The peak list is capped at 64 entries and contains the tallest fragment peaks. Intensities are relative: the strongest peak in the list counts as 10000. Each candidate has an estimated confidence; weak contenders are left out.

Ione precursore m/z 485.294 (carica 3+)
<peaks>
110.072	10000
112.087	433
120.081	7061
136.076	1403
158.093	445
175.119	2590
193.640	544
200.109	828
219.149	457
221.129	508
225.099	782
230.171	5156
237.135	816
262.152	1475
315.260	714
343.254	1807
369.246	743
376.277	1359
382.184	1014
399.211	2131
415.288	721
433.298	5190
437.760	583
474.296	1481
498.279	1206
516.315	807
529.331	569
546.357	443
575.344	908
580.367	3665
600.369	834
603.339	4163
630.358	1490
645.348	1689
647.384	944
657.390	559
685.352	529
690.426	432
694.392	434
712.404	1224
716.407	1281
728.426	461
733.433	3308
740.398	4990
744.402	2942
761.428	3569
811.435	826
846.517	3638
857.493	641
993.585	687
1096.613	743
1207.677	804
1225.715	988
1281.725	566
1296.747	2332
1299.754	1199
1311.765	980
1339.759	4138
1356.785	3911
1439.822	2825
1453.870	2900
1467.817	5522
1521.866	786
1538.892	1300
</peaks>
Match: [TMT6plex]-RFNNLFGK[TMT6plex], probability 0.99
Modifications: a TMT 6/10/11-plex tag on the N-terminus and a TMT 6/10/11-plex tag on K8; Matched intensity: 35%; Cleavages seen: 6 of 7; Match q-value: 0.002; Stretches of unproven order: F2-N3
Labelled peaks: imm R-17 (112.087); imm F (120.081); b1^2 (193.640); tag ion (230.171); y1 (376.277); y2-18 (415.288); y2 (433.298); b5^2 (437.760); b2-17 (516.315); y3 (580.367); b3-17 (630.358); b3 (647.384); a4 (733.433); b4-17 (744.402); b4 (761.428); b5-17 (857.493); parent (1453.870)

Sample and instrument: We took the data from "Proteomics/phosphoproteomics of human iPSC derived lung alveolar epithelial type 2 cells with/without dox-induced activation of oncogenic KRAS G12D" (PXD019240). Taxonomy: Homo sapiens. Conditions of this sample: strain: iPSC line with NKX2-1 GFP and SFTPC tdTomato reporters; material: iPSC-derived alveolar epithelial type 2 cells; genotype: doxycycline-inducible KRAS G12D in AAVS1; extract: whole proteome; tmt mix: doxycycline vs vehicle. Peptides were generated by digestion with trypsin. The mass spectrometer used for acquisition was Q Exactive HF-X. Charge deconvolution was applied to those fragments whose charge was readable.